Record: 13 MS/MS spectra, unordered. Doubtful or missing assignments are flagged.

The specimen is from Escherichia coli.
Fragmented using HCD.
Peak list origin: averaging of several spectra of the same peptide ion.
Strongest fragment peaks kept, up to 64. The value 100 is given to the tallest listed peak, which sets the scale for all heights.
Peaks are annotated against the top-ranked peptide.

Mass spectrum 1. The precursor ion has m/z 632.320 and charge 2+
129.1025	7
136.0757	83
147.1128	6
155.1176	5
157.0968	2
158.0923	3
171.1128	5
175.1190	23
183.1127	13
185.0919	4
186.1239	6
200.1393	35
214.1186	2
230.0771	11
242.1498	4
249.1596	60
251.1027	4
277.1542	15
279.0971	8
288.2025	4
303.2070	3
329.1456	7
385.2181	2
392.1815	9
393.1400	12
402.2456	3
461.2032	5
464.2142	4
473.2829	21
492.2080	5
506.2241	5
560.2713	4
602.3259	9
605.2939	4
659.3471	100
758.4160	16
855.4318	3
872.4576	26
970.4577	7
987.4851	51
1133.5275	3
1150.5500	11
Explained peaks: 175.1190 = y1, 288.2025 = y2, 402.2456 = y3, 473.2829 = y4, 602.3259 = y5, 659.3471 = y6, 758.4160 = y7, 872.4576 = y8, 987.4851 = y9, 1150.5500 = y10, 277.1542 = b2, 392.1815 = b3, 506.2241 = b4, 605.2939 = b5, 158.0923 = y1-NH3, 385.2181 = y3-NH3, 855.4318 = y8-NH3, 970.4577 = y9-NH3, 1133.5275 = y10-NH3, 249.1596 = a2, 129.1025 = int. VG-CO, 157.0968 = int. VG, 186.1239 = int. NV-CO, 214.1186 = int. NV, 230.0771 = int. DN, 251.1027 = int. YD-CO, 279.0971 = int. YD, 329.1456 = int. DNV, 393.1400 = int. YDN, 492.2080 = int. YDNV, 136.0757 = Y immonium
Likeliest peptide: IYDNVGEANIR [very strong]

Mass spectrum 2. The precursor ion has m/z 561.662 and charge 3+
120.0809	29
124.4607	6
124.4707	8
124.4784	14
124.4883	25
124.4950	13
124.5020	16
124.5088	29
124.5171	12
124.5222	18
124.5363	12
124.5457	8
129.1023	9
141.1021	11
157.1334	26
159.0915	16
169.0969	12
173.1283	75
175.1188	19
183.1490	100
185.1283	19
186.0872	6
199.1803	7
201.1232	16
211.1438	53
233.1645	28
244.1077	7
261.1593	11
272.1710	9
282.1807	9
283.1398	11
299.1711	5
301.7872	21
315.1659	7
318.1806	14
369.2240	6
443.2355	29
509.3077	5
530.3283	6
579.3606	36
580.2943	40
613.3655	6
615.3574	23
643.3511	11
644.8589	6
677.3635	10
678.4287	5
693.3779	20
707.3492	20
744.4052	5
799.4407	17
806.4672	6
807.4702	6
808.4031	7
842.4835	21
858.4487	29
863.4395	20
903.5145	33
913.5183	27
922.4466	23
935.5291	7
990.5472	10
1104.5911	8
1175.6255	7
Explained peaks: 175.1188 = y1, 272.1710 = y2, 443.2355 = y4, 580.2943 = y5, 693.3779 = y6, 806.4672 = y7, 903.5145 = y8, 990.5472 = y9, 1104.5911 = y10, 1175.6255 = y11, 644.8589 = y12²⁺, 185.1283 = b2, 282.1807 = b3, 157.1334 = a2, 299.1711 = int. LAN, 509.3077 = int. PILAN
Likeliest peptide: IAPILANSPIIHGNPR [very strong]

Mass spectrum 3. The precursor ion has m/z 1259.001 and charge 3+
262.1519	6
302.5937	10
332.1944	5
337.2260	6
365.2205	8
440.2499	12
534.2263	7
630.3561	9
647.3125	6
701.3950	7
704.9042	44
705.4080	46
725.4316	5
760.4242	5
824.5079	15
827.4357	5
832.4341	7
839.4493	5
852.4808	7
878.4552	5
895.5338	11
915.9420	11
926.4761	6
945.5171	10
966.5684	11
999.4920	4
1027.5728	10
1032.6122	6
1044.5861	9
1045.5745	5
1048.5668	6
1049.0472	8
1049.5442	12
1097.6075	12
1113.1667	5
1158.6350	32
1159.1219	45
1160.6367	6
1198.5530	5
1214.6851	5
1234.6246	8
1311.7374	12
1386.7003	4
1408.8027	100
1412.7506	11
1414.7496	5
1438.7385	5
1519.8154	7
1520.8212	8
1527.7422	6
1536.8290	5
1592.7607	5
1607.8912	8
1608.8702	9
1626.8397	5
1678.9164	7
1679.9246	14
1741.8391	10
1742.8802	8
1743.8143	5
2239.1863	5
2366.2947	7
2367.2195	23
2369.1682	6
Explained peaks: 332.1944 = y4, 630.3561 = y7, 701.3950 = y8, 832.4341 = y9, 945.5171 = y10, 1044.5861 = y11, 1214.6851 = y13, 1311.7374 = y14, 1408.8027 = y15, 704.9042 = y15²⁺, 1536.8290 = y16, 1607.8912 = y17, 1678.9164 = y18, 725.4316 = b6, 824.5079 = b7, 895.5338 = b8, 966.5684 = b9, 1097.6075 = b10, 1412.7506 = b13, 1527.7422 = b14, 1049.0472 = b19²⁺, 2239.1863 = b21, 2367.2195 = b22, 1027.5728 = y11-NH3, 1519.8154 = y16-NH3, 760.4242 = y16-NH3²⁺, 926.4761 = b17-H2O²⁺, 365.2205 = int. PPAV, 705.4080 = y15²⁺ 13C, 1045.5745 = y11 13C, 1049.5442 = b19²⁺ 13C, 1520.8212 = y16-NH3 13C, 1608.8702 = y17 13C, 1679.9246 = y18 13C
Likeliest peptide: IVRNELVAAMGEEN[Deamidated]QTLNLAAQPPAVVLMAGLQGAGK [moderate] or IVRNELVAAMGEENQTLN[Deamidated]LAAQPPAVVLMAGLQGAGK [very weak]

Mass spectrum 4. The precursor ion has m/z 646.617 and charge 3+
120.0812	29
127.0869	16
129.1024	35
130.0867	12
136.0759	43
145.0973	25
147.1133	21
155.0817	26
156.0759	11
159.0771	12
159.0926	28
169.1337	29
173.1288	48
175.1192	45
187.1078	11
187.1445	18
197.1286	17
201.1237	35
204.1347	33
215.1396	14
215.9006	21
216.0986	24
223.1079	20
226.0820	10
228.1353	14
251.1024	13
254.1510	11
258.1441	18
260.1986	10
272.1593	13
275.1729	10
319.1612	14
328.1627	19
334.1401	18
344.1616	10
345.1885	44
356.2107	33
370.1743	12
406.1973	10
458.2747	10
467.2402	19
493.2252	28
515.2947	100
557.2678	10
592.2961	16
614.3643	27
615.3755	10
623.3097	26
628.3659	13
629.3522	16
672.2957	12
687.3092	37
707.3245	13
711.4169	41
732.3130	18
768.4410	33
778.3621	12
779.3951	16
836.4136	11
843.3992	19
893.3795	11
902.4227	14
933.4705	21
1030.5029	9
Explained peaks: 147.1133 = y1, 204.1347 = y2, 319.1612 = y3, 406.1973 = y4, 493.2252 = y5, 592.2961 = y6, 707.3245 = y7, 778.3621 = y8, 893.3795 = y9, 215.1396 = b2, 129.1024 = y1-H2O, 130.0867 = y1-NH3, 187.1078 = y2-NH3, 197.1286 = b2-H2O, 187.1445 = a2, 159.0926 = W immonium
Likeliest peptide: ITWEGSQN[Deamidated]QDADVSSDGK [very strong]

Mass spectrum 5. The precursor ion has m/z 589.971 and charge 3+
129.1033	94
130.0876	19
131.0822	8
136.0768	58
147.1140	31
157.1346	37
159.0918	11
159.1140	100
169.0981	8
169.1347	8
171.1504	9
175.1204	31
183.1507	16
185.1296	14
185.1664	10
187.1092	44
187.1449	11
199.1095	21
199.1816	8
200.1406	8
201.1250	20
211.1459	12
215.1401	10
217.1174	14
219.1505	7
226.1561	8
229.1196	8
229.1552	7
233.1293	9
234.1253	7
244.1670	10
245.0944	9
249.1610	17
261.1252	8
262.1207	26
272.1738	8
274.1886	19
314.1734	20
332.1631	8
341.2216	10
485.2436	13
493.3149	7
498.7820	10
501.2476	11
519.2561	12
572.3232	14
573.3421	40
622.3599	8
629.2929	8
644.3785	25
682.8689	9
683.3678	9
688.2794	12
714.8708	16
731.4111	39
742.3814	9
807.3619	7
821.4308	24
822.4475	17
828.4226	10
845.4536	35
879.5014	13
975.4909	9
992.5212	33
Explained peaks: 147.1140 = y1, 493.3149 = y4, 622.3599 = y5, 879.5014 = y8, 714.8708 = y13²⁺, 211.1459 = b2, 742.3814 = b7, 129.1033 = y1-H2O, 130.0876 = y1-NH3, 682.8689 = y13-CH4SO²⁺, 183.1507 = a2, 136.0768 = Y immonium, 683.3678 = y13-CH4SO²⁺ 13C
Likeliest peptide: IPEPYAAM[Oxidation]GSLEFAKK [very strong]

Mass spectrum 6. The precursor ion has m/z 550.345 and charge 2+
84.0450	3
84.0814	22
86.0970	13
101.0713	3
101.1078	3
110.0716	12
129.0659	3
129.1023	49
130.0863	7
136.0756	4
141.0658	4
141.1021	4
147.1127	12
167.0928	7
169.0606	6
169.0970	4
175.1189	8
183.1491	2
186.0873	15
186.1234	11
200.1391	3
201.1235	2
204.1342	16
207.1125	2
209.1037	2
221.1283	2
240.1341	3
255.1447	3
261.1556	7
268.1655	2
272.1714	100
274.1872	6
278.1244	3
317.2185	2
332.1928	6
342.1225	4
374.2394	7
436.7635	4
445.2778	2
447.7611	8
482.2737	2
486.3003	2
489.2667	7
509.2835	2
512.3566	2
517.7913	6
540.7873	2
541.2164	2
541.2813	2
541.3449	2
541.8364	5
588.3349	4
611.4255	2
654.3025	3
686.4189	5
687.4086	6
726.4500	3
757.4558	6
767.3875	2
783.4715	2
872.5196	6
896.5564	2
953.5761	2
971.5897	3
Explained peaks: 147.1127 = y1, 317.2185 = y3, 374.2394 = y4, 971.5897 = y10, 486.3003 = y10²⁺, 200.1391 = b2, 726.4500 = b7, 783.4715 = b8, 953.5761 = b10, 129.1023 = y1-H2O, 130.0863 = y1-NH3, 101.1078 = a1, 541.3449 = parent-H2O²⁺, 541.8364 = parent-NH3²⁺, 84.0450 = Q-NH3 immonium, 84.0814 = K-NH3 immonium, 86.0970 = L/I immonium, 101.0713 = Q immonium
Likeliest peptide: KATVQVVGGLK [moderate] or KATVQVVGLGK [very weak]

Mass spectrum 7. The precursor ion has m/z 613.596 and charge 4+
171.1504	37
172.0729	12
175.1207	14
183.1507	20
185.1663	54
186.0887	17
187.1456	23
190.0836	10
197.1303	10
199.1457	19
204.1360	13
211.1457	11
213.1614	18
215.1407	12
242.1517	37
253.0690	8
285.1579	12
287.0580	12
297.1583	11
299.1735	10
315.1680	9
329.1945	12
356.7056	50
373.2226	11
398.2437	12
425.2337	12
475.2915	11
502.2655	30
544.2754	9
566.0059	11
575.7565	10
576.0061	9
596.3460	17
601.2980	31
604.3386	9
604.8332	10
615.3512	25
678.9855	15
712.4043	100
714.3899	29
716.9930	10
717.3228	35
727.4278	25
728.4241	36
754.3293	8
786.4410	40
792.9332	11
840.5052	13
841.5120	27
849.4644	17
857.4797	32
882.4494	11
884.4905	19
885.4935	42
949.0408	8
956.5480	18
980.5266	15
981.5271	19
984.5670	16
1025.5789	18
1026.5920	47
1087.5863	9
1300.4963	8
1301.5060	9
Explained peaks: 204.1360 = y2, 475.2915 = y5, 786.4410 = y8, 857.4797 = y9, 956.5480 = y10, 1087.5863 = y11, 792.9332 = y16²⁺, 949.0408 = y19²⁺, 213.1614 = b2, 1025.5789 = y21-NH3²⁺, 185.1663 = a2, 242.1517 = int. GIA
Likeliest peptide: IVGDGIAIKPTGNKMVAPVDGTIGK [strong]

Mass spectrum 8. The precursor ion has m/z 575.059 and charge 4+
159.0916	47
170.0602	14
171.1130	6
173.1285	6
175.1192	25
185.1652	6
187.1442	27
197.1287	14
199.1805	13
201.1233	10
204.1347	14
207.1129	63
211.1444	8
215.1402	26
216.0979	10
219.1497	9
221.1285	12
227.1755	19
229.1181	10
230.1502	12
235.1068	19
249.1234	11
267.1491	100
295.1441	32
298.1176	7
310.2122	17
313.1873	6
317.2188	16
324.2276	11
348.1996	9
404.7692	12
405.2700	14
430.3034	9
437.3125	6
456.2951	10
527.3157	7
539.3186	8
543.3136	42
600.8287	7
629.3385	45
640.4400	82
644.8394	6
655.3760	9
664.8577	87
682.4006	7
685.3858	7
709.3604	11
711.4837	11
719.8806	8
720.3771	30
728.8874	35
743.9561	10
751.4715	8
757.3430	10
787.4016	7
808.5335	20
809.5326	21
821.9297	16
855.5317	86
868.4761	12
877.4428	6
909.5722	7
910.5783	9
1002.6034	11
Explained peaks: 175.1192 = y1, 456.2951 = y4, 543.3136 = y9²⁺, 600.8287 = y10²⁺, 629.3385 = y11²⁺, 664.8577 = y12²⁺, 728.8874 = y13²⁺, 821.9297 = y14²⁺, 215.1402 = b2, 527.3157 = b5, 655.3760 = b6, 682.4006 = y6-NH3, 868.4761 = y7-NH3, 719.8806 = y13-H2O²⁺, 720.3771 = y13-NH3²⁺, 877.4428 = y15-NH3²⁺, 197.1287 = b2-H2O, 310.2122 = b3-H2O, 187.1442 = a2, 313.1873 = int. LAQ, 159.0916 = W immonium
Likeliest peptide: ITLAQQWQAGDSIWSRPAIR [very strong]

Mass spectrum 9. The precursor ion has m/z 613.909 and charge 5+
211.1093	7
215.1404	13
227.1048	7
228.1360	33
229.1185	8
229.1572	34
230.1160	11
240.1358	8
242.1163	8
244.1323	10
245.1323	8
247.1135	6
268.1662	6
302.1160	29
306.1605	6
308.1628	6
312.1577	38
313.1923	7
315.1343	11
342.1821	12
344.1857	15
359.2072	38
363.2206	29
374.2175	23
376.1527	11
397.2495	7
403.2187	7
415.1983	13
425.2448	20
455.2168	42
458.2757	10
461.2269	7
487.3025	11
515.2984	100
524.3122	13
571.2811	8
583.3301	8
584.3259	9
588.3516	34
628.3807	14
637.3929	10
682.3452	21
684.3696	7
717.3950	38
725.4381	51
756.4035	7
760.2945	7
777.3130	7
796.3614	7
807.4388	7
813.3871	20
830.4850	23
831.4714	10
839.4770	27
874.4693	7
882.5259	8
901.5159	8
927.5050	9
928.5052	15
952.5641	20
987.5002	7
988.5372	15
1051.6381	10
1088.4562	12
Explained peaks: 359.2072 = y3, 458.2757 = y4, 515.2984 = y5, 628.3807 = y6, 725.4381 = y7, 363.2206 = y7²⁺, 839.4770 = y8, 952.5641 = y9, 1051.6381 = y10, 228.1360 = b2, 682.3452 = b6, 813.3871 = b7, 342.1821 = y3-NH3, 211.1093 = b2-NH3, 308.1628 = b3-NH3, 796.3614 = b7-NH3, 229.1185 = int. DI, 268.1662 = int. PLG, 312.1577 = int. PVD, 376.1527 = int. PYD, 425.2448 = int. PVDI, 455.2168 = int. PIED, 524.3122 = int. PVDIV, 637.3929 = int. PVDIVL
Likeliest peptide: INPIEDMPYDEN[Deamidated]GTPVDIVLNPLGVPSR [strong]

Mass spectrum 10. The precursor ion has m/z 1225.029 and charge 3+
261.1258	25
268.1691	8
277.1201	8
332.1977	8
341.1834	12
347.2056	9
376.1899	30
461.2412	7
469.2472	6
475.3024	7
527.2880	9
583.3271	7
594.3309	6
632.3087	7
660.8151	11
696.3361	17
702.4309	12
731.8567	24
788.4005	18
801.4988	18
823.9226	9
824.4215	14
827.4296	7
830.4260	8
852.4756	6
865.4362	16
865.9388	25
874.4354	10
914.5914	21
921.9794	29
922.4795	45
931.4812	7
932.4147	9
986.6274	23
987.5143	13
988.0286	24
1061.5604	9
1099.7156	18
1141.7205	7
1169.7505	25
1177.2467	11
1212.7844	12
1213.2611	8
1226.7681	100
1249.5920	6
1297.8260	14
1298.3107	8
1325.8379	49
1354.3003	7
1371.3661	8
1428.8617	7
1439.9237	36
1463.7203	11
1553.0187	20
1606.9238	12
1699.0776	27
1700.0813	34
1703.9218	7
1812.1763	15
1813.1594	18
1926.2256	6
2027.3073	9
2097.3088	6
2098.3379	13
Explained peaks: 347.2056 = y3, 475.3024 = y4, 986.6274 = y9, 1099.7156 = y10, 1439.9237 = y14, 1553.0187 = y15, 1700.0813 = y16, 1813.1594 = y17, 1926.2256 = y18, 2027.3073 = y19, 2098.3379 = y20, 1141.7205 = y22²⁺, 1177.2467 = y23²⁺, 1212.7844 = y24²⁺, 1297.8260 = y26²⁺, 1371.3661 = y27²⁺, 1428.8617 = y28²⁺, 1606.9238 = y33²⁺, 332.1977 = b3, 461.2412 = b4, 632.3087 = b7, 932.4147 = b10, 1249.5920 = b13, 1298.3107 = y26²⁺ 13C
Likeliest peptide: IAFEGGGGQDFGLAAAIATLIFLLVGALAIVN[Deamidated]LKATR [very strong]

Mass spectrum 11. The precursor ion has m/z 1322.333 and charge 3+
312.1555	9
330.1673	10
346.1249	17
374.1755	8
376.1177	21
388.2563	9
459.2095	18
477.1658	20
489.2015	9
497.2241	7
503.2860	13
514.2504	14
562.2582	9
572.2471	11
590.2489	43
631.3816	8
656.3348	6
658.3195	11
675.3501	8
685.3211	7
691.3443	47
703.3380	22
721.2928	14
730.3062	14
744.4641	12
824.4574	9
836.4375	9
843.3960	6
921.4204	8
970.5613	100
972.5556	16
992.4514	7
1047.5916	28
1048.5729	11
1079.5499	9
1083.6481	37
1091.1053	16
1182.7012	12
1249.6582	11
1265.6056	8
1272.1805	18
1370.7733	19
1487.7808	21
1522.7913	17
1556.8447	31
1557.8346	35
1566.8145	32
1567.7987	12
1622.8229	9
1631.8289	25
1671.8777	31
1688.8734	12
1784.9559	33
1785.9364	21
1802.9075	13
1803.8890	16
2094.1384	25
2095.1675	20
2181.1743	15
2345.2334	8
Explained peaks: 388.2563 = y3, 503.2860 = y4, 631.3816 = y5, 744.4641 = y6, 970.5613 = y8, 1083.6481 = y9, 1182.7012 = y10, 1370.7733 = y12, 1556.8447 = y14, 1671.8777 = y15, 836.4375 = y15²⁺, 1784.9559 = y16, 2094.1384 = y19, 1047.5916 = y19²⁺, 2181.1743 = y20, 1091.1053 = y20²⁺, 1272.1805 = y23²⁺, 1522.7913 = y28²⁺, 1631.8289 = y30²⁺, 330.1673 = b3, 459.2095 = b4, 590.2489 = b5, 703.3380 = b6, 921.4204 = b8, 992.4514 = b9, 1622.8229 = y30-H2O²⁺, 312.1555 = b3-H2O, 572.2471 = b5-H2O, 685.3211 = b6-H2O, 562.2582 = a5, 675.3501 = a6, 346.1249 = int. TDE, 374.1755 = int. EML, 376.1177 = int. DEM, 477.1658 = int. TDEM, 489.2015 = int. DEML, 1557.8346 = y14 13C, 1785.9364 = y16 13C, 2095.1675 = y19 13C
Likeliest peptide: ITDEMLMSASETLAQYSPLVLN[Deamidated]GEGMVLPELKDIQK [very strong]

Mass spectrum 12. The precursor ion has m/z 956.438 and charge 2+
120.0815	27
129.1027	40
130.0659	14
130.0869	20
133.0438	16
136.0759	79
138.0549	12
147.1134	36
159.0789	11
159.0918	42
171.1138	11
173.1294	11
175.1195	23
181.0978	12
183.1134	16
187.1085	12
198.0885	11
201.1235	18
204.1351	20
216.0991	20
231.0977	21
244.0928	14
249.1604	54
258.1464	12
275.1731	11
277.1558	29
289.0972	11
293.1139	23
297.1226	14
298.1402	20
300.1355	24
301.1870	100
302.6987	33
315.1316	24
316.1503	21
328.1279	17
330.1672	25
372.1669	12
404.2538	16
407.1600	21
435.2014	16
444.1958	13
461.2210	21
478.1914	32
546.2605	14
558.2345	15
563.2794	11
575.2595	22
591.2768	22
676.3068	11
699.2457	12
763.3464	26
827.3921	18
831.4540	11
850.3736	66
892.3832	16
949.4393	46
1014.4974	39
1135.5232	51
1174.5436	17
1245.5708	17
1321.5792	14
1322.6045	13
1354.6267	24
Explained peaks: 147.1134 = y1, 204.1351 = y2, 301.1870 = y3, 461.2210 = y4, 575.2595 = y5, 676.3068 = y6, 763.3464 = y7, 850.3736 = y8, 949.4393 = y9, 1135.5232 = y10, 1321.5792 = y11, 277.1558 = b2, 591.2768 = b5, 129.1027 = y1-H2O, 130.0869 = y1-NH3, 187.1085 = y2-NH3, 444.1958 = y4-NH3, 558.2345 = y5-NH3, 249.1604 = a2, 563.2794 = a5, 198.0885 = int. TN-H2O, 216.0991 = int. TN, 244.0928 = int. EN, 293.1139 = int. YE, 297.1226 = int. ENA-H2O, 315.1316 = int. ENA, 372.1669 = int. NAW, 407.1600 = int. YEN, 478.1914 = int. YENA, 133.0438 = C(cam) immonium, 136.0759 = Y immonium, 159.0918 = W immonium, 1322.6045 = y11 13C
Likeliest peptide: IYENAWWVSSTNC[Carbamidomethyl]PGK [very strong]

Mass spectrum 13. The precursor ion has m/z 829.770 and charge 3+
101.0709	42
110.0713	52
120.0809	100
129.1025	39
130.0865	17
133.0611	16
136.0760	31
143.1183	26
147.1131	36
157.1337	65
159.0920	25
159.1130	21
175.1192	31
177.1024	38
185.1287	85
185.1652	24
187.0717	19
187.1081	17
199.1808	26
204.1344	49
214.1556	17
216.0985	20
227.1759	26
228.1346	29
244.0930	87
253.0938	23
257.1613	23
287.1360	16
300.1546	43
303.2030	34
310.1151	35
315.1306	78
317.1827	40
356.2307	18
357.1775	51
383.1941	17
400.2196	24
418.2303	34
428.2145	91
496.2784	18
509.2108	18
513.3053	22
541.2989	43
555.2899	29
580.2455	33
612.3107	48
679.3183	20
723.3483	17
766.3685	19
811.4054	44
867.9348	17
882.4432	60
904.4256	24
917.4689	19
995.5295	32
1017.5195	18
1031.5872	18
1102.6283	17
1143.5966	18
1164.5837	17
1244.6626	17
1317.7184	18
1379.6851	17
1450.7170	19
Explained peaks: 147.1131 = y1, 204.1344 = y2, 303.2030 = y3, 418.2303 = y4, 555.2899 = y5, 612.3107 = y6, 811.4054 = y8, 882.4432 = y9, 995.5295 = y10, 185.1287 = b2, 1244.6626 = b13, 129.1025 = y1-H2O, 130.0865 = y1-NH3, 187.1081 = y2-NH3, 400.2196 = y4-H2O, 723.3483 = y7-NH3, 157.1337 = a2, 228.1346 = int. GGI, 287.1360 = int. ANT, 310.1151 = int. GHD, 101.0709 = Q immonium, 110.0713 = H immonium, 120.0809 = F immonium
Likeliest peptide: IADQLIVGGGIANTFIAAQGHDVGK + a sodium ion in place of a proton (+21.982 Da) (site open) [strong]